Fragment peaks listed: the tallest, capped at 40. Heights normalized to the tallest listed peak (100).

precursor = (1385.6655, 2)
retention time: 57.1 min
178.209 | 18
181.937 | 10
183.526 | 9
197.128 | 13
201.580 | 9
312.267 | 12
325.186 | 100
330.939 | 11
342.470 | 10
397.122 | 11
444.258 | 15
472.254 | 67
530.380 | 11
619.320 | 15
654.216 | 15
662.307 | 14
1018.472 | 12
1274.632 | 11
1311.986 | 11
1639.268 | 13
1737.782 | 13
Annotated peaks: 662.307 (y5) | 1018.472 (y8) | 1737.782 (y14) | 197.128 (b2) | 325.186 (b3) | 472.254 (b4) | 619.320 (b5) | 444.258 (a4)
Call: [Delta:H(2)C(2)]-IGQFFFPAVFINDTEENIQETER (0.40)
Measured neutral mass: 2769.316 Da

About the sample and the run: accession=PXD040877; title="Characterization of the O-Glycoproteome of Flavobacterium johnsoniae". Species sampled: Flavobacterium johnsoniae UW101. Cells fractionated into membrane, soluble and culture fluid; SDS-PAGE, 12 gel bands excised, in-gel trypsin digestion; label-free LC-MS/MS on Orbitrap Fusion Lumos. Experimental condition: strain: UW101; material: soluble fraction; extract: SDS-PAGE gel bands, trypsin digest. Proteolysis was carried out with trypsin. Data acquired on Orbitrap Fusion Lumos.